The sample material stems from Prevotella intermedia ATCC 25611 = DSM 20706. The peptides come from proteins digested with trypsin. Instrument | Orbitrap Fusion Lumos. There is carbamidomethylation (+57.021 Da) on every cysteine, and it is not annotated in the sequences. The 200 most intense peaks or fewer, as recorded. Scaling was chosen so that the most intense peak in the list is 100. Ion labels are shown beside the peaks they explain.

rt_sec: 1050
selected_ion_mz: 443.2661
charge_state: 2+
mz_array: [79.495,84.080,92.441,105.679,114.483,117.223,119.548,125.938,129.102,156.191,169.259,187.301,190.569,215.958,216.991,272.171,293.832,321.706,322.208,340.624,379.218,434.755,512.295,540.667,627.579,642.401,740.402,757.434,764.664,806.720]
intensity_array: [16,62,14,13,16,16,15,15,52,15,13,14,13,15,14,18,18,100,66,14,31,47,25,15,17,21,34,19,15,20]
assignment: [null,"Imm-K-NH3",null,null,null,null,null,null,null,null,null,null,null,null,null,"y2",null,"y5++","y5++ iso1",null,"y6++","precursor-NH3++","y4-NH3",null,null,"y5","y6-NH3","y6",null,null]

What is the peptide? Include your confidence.
KDITRPR (90%)

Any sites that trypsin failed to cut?
Uncut after K1; total 1.

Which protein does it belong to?
Cytochrome ubiquinol oxidase subunit I (CTM59_07860, A0A2M8TJE8), residues 422 to 428; number of other genes with the same peptide: 13.

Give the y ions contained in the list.
y2, y5 and y6.